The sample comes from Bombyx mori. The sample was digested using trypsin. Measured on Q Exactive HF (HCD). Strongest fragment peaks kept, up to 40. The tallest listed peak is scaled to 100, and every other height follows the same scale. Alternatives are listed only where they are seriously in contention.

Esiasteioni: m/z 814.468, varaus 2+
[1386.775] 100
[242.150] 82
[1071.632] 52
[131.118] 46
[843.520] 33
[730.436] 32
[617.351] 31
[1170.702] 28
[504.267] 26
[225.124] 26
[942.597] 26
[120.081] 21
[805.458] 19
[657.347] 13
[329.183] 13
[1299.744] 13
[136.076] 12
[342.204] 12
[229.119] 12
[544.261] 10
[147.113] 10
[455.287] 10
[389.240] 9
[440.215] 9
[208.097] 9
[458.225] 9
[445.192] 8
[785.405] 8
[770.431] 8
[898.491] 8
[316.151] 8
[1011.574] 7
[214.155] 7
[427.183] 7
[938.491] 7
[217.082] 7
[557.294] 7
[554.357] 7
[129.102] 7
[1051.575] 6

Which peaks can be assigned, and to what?
147.113: y1 +K | 389.240: y3 +LE | 504.267: y4 +D | 617.351: y5 +I | 730.436: y6 +I | 843.520: y7 +L | 942.597: y8 +V | 1071.632: y9 +E | 1170.702: y10 +V | 1299.744: y11 +E | 1386.775: y12 +S | 242.150: b2 +LQ | 329.183: b3 +S | 458.225: b4 +E | 557.294: b5 +V | 785.405: b7 +EV | 898.491: b8 +L | 1011.574: b9 +I | 129.102: y1-18 | 225.124: b2-17 | 440.215: b4-18 | 214.155: a2 | 805.458: p-18^2 | 217.082: internal SE | 229.119: internal EV | 316.151: internal SEV | 342.204: internal EVL | 445.192: internal SEVE | 455.287: internal EVLI

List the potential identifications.
1. LQSEVEVLIIDLEK	99%

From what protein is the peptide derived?
Paramyosin (100174848, B3VTP0), residues 346 to 359.

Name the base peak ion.
That peak, m/z 1386.775, is y12: the last 12 residues (SEVEVLIIDLEK), charge 1+.

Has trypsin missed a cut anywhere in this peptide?
No missed cleavages.